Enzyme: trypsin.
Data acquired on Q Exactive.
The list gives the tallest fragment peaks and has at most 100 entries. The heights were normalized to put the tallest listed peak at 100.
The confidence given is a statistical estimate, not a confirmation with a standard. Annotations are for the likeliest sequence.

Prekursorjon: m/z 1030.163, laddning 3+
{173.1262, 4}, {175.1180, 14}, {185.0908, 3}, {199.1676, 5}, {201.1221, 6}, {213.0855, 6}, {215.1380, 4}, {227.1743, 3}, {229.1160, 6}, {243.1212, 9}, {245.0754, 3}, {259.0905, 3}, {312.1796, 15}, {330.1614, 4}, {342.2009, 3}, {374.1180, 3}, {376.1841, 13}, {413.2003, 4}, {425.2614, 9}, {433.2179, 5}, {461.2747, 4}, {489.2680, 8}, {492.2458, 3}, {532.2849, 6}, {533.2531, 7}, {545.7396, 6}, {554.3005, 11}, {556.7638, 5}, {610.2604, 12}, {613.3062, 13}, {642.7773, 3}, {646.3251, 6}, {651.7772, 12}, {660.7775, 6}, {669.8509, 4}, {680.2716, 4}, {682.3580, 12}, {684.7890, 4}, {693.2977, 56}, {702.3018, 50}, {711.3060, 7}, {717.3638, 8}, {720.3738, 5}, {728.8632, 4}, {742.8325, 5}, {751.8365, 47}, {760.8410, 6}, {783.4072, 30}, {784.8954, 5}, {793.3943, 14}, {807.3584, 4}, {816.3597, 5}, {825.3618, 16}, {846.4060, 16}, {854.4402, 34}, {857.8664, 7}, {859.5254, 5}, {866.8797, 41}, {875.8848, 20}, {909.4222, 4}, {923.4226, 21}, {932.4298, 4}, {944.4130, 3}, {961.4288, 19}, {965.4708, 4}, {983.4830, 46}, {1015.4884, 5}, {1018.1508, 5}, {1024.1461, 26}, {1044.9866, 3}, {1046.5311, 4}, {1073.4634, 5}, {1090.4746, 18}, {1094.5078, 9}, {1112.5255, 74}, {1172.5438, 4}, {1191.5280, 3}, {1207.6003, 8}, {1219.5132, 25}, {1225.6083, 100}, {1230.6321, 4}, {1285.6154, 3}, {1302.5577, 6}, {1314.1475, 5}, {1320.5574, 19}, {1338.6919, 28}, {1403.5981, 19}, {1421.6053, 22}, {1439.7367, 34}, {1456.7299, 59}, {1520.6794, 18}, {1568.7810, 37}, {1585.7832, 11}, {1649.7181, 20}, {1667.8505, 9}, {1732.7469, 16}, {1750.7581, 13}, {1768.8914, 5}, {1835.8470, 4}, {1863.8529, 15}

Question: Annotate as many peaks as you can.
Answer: y1 175.1180, y2 312.1796, y3 425.2614, y4 554.3005, y5 682.3580, y6 783.4072, y7 854.4402, y8 983.4830, y8++ 492.2458, y9 1112.5255, y9++ 556.7638, y10 1225.6083, y10++ 613.3062, y11 1338.6919, y11++ 669.8509, y12 1439.7367, y12++ 720.3738, y13 1568.7810, y13++ 784.8954, y14 1667.8505, y15 1768.8914, b3 433.2179, b4 532.2849, b5 646.3251, b6 717.3638, b7 846.4060, b8 961.4288, b9 1090.4746, b9++ 545.7396, b10 1219.5132, b10++ 610.2604, b11 1320.5574, b11++ 660.7775, b12 1421.6053, b12++ 711.3060, b13 1520.6794, b13++ 760.8410, b14 1649.7181, b14++ 825.3618, b15 1750.7581, b15++ 875.8848, b16 1863.8529, b16++ 932.4298, y8-H2O 965.4708, y9-H2O 1094.5078, y10-H2O 1207.6003, b8-NH3 944.4130, b11-H2O 1302.5577, b11-H2O++ 651.7772, b12-H2O 1403.5981, b12-H2O++ 702.3018, b13-H2O++ 751.8365, b14-H2O++ 816.3597, b15-H2O 1732.7469, b15-H2O++ 866.8797, b16-H2O++ 923.4226, b18-NH3++ 1044.9866, a16 1835.8470, prec-H2O+++ 1024.1461, int TV-CO 173.1262, int TV 201.1221, int TI 215.1380, int IL 227.1743, int EV 229.1160, int ED 245.0754, int EE 259.0905, int TVE 330.1614, int EDE 374.1180, int FEV 376.1841

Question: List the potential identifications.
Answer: RFEVNAEDEETTVETILEEATQEIHR
Match confidence: near certain, 99%

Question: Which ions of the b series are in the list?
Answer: b3, b4, b5, b6, b7, b8, b9, b10, b11, b12, b13, b14, b15 and b16.

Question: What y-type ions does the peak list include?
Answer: y1, y2, y3, y4, y5, y6, y7, y8, y9, y10, y11, y12, y13, y14 and y15.

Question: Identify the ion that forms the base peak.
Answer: Identity of m/z 1225.6083: y10 - the last 10 residues (LEEATQEIHR), charge 1+.

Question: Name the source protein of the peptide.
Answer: Acetyl-CoA carboxylase 2 (ACC2, F4I1L3), residues 1491 to 1516 (not unique: other genes encoding it, 4).